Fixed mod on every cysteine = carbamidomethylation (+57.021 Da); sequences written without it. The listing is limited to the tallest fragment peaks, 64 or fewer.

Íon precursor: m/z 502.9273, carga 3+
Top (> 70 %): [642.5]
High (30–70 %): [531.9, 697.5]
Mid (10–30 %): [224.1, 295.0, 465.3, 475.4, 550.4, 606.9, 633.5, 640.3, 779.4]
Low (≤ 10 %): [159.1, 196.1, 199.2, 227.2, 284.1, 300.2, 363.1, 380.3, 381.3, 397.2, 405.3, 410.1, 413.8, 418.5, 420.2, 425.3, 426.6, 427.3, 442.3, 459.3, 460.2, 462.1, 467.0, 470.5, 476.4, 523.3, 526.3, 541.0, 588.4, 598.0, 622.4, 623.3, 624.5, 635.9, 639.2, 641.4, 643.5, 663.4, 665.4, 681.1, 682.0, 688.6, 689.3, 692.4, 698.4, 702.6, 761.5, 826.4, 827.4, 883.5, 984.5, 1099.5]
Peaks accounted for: none made
Rank 1: unidentified

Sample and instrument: Species listed for the study: Mus musculus and Rattus norvegicus. Sample details: material: brain membrane fraction; treatment: affinity purification with anti-TAFA1; method: Orbitrap Elite, CID top10. Proteolysis was carried out with trypsin. The technique used to fragment the peptides was CID. Expect fragment mass errors of up to 0.5 m/z.